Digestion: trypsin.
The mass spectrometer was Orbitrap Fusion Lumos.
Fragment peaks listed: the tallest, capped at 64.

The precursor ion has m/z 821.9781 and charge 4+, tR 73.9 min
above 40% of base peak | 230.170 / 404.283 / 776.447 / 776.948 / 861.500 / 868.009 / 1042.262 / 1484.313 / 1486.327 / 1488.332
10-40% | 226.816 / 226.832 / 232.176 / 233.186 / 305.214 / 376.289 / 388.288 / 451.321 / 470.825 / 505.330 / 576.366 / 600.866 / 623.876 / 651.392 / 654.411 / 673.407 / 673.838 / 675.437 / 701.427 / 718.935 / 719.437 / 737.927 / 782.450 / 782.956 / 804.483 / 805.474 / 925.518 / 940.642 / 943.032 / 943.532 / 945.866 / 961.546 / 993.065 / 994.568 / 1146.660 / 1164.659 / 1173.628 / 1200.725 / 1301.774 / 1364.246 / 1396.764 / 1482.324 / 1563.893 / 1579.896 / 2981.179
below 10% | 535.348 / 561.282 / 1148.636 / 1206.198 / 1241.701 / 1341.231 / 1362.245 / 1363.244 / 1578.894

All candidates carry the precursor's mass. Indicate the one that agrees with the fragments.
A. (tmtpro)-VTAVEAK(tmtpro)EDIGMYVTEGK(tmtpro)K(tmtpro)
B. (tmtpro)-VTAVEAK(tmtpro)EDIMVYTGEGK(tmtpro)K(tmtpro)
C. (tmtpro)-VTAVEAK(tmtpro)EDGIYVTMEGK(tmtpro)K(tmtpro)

Chosen: C ((tmtpro)-VTAVEAK(tmtpro)EDGIYVTMEGK(tmtpro)K(tmtpro)). Matched b and y ions per candidate: 15 for A, 12 for B and 20 for C.

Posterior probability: 99%
Peak annotations: 451.321 y_1, 940.642 y_3, 470.825 y_3^2+, 535.348 y_4^2+, 1200.725 y_5, 600.866 y_5^2+, 1301.774 y_6, 651.392 y_6^2+, 1563.893 y_8, 782.450 y_8^2+, 404.283 b_1, 505.330 b_2, 576.366 b_3, 675.437 b_4, 804.483 b_5, 654.411 b_7^2+, 718.935 b_8^2+, 776.447 b_9^2+, 861.500 b_11^2+, 943.032 b_12^2+, 376.289 a_1, 305.214 cleaved tag, 719.437 b_8^2+ M+1, 776.948 b_9^2+ M+1, 782.956 y_8^2+ M+1, 943.532 b_12^2+ M+1